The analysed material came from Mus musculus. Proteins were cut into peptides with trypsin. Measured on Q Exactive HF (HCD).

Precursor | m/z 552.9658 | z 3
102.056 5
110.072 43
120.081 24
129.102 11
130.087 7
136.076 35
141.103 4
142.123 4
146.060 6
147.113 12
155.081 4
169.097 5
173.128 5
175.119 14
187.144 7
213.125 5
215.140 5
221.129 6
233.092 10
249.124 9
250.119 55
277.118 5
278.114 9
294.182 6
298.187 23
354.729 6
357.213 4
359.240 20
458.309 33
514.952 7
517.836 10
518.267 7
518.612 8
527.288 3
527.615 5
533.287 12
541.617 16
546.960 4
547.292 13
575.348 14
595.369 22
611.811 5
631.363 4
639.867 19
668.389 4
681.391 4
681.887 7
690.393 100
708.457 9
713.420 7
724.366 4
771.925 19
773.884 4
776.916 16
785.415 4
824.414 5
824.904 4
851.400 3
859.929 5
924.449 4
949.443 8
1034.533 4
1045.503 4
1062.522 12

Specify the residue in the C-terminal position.
R, arginine.

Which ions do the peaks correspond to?
175.119 = y1 +R; 359.240 = y3 +AL; 458.309 = y4 +V; 595.369 = y5 +H; 298.187 = y5++; 708.457 = y6 +L; 354.729 = y6++; 517.836 = y9++ +RAV; 575.348 = y10++ +D; 639.867 = y11++ +E; 690.393 = y12++ +T; 771.925 = y13++ +Y; 514.952 = y13+++; 278.114 = b2 +NY; 949.443 = b8; 1062.522 = b9 +L; 681.391 = y12-H2O++; 1045.503 = b9-NH3; 250.119 = a2; 1034.533 = a9; 546.960 = precursor-H2O+++; 547.292 = precursor-NH3+++; 102.056 = imm(E); 110.072 = imm(H); 136.076 = imm(Y); 681.887 = y12-H2O++ 13C

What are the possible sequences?
1. NYTEDRAVLHVALR [99%]